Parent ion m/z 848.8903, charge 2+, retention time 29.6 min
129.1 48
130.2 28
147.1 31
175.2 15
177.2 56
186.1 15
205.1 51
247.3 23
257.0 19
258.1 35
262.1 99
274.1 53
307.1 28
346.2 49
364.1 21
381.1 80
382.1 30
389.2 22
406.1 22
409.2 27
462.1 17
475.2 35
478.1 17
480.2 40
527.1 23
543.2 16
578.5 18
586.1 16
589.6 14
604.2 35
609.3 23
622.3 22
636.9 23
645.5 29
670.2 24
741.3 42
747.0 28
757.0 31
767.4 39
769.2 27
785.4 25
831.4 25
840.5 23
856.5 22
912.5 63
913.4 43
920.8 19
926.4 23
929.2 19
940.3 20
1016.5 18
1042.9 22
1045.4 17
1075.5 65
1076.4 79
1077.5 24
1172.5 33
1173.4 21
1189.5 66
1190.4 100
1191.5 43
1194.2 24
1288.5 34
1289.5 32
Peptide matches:
* GFGFVNYGNHEEAQK (near certain, 99%)
Molecular formula: C76H105N21O24
Calculated mass: 1695.7641 Da
Cleavages seen: 11 of 14
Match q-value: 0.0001
Measured neutral mass: 1695.766 Da
Residues whose order the peaks leave open: G1-F2, G8-N9, A13-Q14
Marked peaks: 147.1 [y1] | 346.2 [y3] | 475.2 [y4] | 604.2 [y5] | 741.3 [y6] | 912.5 [y8] | 1075.5 [y9] | 1189.5 [y10] | 1288.5 [y11] | 747.0 [y13++] | 205.1 [b2] | 262.1 [b3] | 409.2 [b4] | 622.3 [b6] | 785.4 [b7] | 129.1 [y1-H2O] | 257.0 [y2-H2O] | 258.1 [y2-NH3] | 1076.4 [b10-NH3] | 177.2 [a2] | 381.1 [a4] | 586.1 [y5-H2O or y10-H2O++] | 913.4 [y8 isotope] | 1077.5 [b10-NH3 isotope] | 1289.5 [y11 isotope]

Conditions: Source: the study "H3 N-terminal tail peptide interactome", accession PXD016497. Material from Xenopus laevis was analysed. Conditions of this sample: material: egg extract; extract: biotinylated H3.3 N-terminal tail peptide pull-down, streptavidin beads. Proteolysis: trypsin. Spectra were recorded on Orbitrap Fusion using HCD fragmentation. Fragment m/z values are accurate only to about 0.5.